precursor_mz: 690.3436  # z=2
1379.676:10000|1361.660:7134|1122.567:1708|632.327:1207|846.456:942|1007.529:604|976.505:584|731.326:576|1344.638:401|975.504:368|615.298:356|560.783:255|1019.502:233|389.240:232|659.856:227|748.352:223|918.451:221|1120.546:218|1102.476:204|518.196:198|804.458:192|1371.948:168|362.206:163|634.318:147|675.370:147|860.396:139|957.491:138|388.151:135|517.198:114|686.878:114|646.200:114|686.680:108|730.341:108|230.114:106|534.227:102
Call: QEFEK(hib)QDELK, high
Modified residues: hydroxyisobutyrylation on K5; Elemental formula: C60H94N14O23; Theoretical neutral mass: 1378.6616 Da; Error: +8.0 ppm; Explained intensity: 59%; Bonds covered: 5 of 9; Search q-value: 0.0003; Protein match: Cullin-associated NEDD8-dissociated protein 1 (Cand1, Q6ZQ38); Measured neutral mass: 1378.673 Da; Residues the ladder does not order: Q1-E2, Q6-D7, E8-K10
Annotated peaks: precursor = 1379.676 | y8 = 1122.567 | y5 = 632.327 | y6 = 846.456 | b5-NH3 = 731.326 | y7 = 975.504 | y5-NH3 = 615.298 | y3 = 389.240 | b5 = 748.352 | b8-H2O = 1102.476 | y7-H2O = 957.491 | b3-NH3 = 388.151 | b4-NH3 = 517.198 | b5-H2O = 730.341 | a2 = 230.114 | b4 = 534.227

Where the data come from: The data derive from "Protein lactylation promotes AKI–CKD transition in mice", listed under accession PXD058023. The sample was taken from Mus musculus. Sample details: material: kidney. Proteolysis: trypsin. MS/MS acquired on timsTOF Pro. Charge deconvolution was applied to those fragments whose charge was readable.